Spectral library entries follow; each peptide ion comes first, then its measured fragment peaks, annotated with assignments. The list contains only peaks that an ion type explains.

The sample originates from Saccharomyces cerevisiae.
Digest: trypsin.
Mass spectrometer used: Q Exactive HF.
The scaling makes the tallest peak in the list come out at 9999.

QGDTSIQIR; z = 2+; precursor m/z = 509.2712
86.097(9999) imm L/I
101.071(2159) a(1)
158.092(2035) a(2)
168.077(1144) b(2)-H2O
169.061(1399) b(2)-NH3
175.119(3442) y(1)
186.087(490) b(2)
271.176(1086) y(2)-NH3
284.087(890) b(3)-NH3
288.203(945) y(2)
329.182(362) int SIQ
385.136(362) b(4)-NH3
399.234(474) y(3)-NH3
416.261(1908) y(3)
500.264(426) precursor-H2O++
529.345(2073) y(4)
616.378(2464) y(5)
717.429(1356) y(6)
How sure: confident, 99%

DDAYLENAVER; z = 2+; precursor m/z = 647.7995
102.055(1094) imm E
136.076(9999) imm Y
158.092(436) y(1)-NH3
175.119(3816) y(1)
201.123(3647) int VE-CO
207.113(1980) int AY-CO
229.118(2137) int VE
231.061(6742) b(2)
235.107(402) int AY
274.103(752) a(3)
287.135(532) y(2)-NH3
297.119(835) int ENA-H2O
300.155(401) int AVE
302.098(3889) b(3)
315.130(790) int ENA
474.267(521) y(4)
571.284(382) y(5)-NH3
588.310(2462) y(5)
699.340(474) y(6)-H2O
717.352(3571) y(6)
830.437(4724) y(7)
993.504(1600) y(8)
How sure: confident, 99%

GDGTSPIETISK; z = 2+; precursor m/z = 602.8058
84.081(5117) imm K-NH3
86.097(9999) imm L/I
129.102(9677) y(1)-H2O
145.060(1824) a(2)
147.113(3681) y(1)
173.056(3064) b(2)
216.134(1514) y(2)-H2O
228.097(3484) int GTS-H2O
234.145(4628) y(2)
246.108(515) int GTS
280.165(1062) int SPI-H2O
298.176(1153) int SPI
313.115(503) b(4)-H2O
340.187(3960) int PIE
347.229(649) y(3)
394.231(1139) y(7)++
441.234(1966) int PIET
448.275(2435) y(4)
559.306(1025) y(5)-H2O
577.318(2320) y(5)
690.403(1286) y(6)
787.452(3215) y(7)
874.485(1018) y(8)
How sure: confident, 99%